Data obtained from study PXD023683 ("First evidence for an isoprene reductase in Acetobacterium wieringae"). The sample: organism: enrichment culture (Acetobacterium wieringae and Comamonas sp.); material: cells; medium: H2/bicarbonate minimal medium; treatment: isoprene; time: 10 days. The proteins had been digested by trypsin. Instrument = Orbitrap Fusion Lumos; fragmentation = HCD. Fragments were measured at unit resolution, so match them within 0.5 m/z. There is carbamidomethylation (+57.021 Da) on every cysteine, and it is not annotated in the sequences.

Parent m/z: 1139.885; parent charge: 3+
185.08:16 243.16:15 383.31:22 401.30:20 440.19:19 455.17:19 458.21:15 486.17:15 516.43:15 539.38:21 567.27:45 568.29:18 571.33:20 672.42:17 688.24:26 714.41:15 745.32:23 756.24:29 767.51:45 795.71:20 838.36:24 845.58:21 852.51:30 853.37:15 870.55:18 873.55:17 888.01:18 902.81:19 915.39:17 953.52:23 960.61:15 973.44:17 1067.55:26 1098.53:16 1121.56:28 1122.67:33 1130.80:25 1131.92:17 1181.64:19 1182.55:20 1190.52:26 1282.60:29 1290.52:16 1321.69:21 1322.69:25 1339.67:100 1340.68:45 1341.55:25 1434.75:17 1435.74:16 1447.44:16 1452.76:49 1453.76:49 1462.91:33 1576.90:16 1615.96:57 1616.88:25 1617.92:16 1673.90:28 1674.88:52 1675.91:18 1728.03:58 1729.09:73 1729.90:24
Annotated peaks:
b2	185.08
b4	401.30
y5	567.27
y5+i	568.29
b6	571.33
b13^2	714.41
y7	767.51
b15^2	852.51
y9	953.52
y10	1067.55
y11	1181.64
y12	1282.60
y13-18	1321.69
y13-17	1322.69
y13	1339.67
y13+i	1340.68
y14-18	1434.75
y14	1452.76
y14+i	1453.76
y15	1615.96
y15+i	1616.88
Match: IASEIGMEKPEELM[+15.9949]EVYIGTNNGETVGYTVK
Estimated confidence: 0.80
Competing matches: IASEIGM[+15.9949]EKPEELMEVYIGTNNGETVGYTVK [0.10]
The fragments leave the site open.